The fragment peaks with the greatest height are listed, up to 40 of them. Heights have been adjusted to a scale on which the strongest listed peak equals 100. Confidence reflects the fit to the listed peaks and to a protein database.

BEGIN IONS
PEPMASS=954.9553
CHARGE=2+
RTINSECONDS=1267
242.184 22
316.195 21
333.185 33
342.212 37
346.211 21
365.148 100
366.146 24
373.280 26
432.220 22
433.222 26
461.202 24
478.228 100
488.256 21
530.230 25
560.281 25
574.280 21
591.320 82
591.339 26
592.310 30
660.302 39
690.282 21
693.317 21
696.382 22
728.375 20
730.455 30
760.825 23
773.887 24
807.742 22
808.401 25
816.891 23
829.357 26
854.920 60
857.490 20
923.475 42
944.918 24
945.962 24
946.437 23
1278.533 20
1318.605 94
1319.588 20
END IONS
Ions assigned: y3 = 333.185, b3 = 365.148, b4-17 = 461.202, b4 = 478.228, b5-17 = 574.280, b5 = 591.320, y5-17 = 592.310, y6 = 696.382, p-18^2 = 945.962, p-17^2 = 946.437, y11 = 1318.605
Peptide: SNYLISQDEYSYISAR
P(correct): 0.90
Molecular formula: C84H125N21O30 | Error: +3.1 ppm | Share of listed intensity explained: 42% | Cleavages seen: 5 of 15 | Neutral mass: 1907.896 Da | Order taken from the database: S1-Y3, S6-Y10, S11-I13, S14-R16

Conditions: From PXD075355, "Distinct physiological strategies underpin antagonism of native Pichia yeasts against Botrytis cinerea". Organisms in this study: Pichia kudriavzevii and Pichia kluyveri. Conditions of this sample: material: cells from culture; treatment: mono-culture. The protease here was trypsin. The experiment used timsTOF Pro as its mass spectrometer.